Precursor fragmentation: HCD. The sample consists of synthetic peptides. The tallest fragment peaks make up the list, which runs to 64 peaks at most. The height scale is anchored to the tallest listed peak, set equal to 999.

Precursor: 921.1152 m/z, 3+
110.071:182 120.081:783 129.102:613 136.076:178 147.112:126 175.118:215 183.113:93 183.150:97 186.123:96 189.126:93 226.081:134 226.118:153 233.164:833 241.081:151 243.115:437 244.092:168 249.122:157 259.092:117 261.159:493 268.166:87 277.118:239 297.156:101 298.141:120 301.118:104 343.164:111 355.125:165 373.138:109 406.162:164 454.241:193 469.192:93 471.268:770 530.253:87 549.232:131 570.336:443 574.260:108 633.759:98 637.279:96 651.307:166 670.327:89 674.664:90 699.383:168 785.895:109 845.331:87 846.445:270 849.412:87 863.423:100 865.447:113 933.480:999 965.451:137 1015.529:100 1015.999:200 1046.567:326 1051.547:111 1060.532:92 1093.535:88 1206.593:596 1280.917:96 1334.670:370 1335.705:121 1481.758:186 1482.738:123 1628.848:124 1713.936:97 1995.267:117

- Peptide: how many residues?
  Length: 23 residues.

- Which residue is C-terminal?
  It is arginine (R).

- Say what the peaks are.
  y1	175.118
y4	471.268
y5	570.336
y6	699.383
y7	846.445
y8	933.480
y9	1046.567
y10	1206.593
y11	1334.670
y12	1481.758
y13	1628.848
b2	261.159
y4-NH3	454.241
y14-NH3++	863.423
a2	233.164
internal EN-H2O	226.081
internal PQ	226.118
internal EE-H2O	241.081
internal EN	244.092
internal FE-CO	249.122
internal EE	259.092
internal FE	277.118
internal PQA	297.156
internal ENV	343.164
internal EEN-H2O	355.125
internal EEN	373.138
internal FEE	406.162
immonium F	120.081

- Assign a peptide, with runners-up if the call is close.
  IFEENVTGENFFKC[+57.0215]ISFEVPQAR
Estimated confidence: firm, 99%
Next best: n/a

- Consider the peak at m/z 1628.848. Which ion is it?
  The ion at m/z 1628.848 is y13, corresponding to the last 13 residues (FFKCISFEVPQAR), charge 1+.

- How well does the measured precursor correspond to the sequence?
  Theory gives m/z 921.1145; the error is then +0.7 ppm.

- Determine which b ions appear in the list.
  b2.

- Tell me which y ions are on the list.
  y1, y4, y5, y6, y7, y8, y9, y10, y11, y12 and y13.